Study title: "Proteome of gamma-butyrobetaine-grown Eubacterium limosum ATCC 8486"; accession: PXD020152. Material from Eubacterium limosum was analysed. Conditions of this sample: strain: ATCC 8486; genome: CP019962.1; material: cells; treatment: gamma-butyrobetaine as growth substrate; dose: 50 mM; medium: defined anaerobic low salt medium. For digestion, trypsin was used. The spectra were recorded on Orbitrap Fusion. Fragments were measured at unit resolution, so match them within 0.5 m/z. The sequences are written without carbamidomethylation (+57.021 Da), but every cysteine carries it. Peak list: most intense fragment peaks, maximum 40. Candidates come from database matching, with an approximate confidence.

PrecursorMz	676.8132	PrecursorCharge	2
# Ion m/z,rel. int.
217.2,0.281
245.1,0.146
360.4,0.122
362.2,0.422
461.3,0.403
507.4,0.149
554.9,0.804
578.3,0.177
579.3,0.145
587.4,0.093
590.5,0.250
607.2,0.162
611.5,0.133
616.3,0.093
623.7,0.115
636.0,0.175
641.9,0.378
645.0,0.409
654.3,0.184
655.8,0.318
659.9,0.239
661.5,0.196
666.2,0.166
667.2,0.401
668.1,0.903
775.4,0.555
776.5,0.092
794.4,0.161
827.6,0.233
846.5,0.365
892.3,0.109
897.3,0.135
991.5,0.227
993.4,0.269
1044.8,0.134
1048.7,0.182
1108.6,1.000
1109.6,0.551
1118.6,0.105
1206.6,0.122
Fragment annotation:
- 362.2: y4
- 461.3: y5 +V
- 590.5: y6 +E
- 661.5: y7 +A
- 775.4: y8 +N
- 846.5: y9 +A
- 993.4: y10 +M(+15.99)
- 1108.6: y11 +D
- 554.9: y11++
- 611.5: y12++ +I
- 245.1: b2 +MI
- 360.4: b3 +D
- 507.4: b4 +M(+15.99)
- 578.3: b5 +A
- 892.3: b8 +NAE
- 991.5: b9 +V
- 1048.7: b10 +G
- 1206.6: b12 +SA
- 1118.6: b11-NH3
- 217.2: a2
- 668.1: precursor-H2O++
- 776.5: y8 isotope
- 1109.6: y11 isotope
Putative peptide: MIDM(+15.99)ANAEVGSAK
Estimated probability: 0.99
Modifications: oxidation on M4; Formula: C54H93N15O21S2; Calculated monoisotopic mass: 1351.6112 Da; Precursor mass error: +0.5 ppm; Cleavages seen: 11 of 12; Source protein: Uncharacterized protein (B2M23_07925, A0A0U2MHS1); Residues: 17-29; Measured neutral mass: 1351.612 Da; Order not shown by the fragments: S11-A12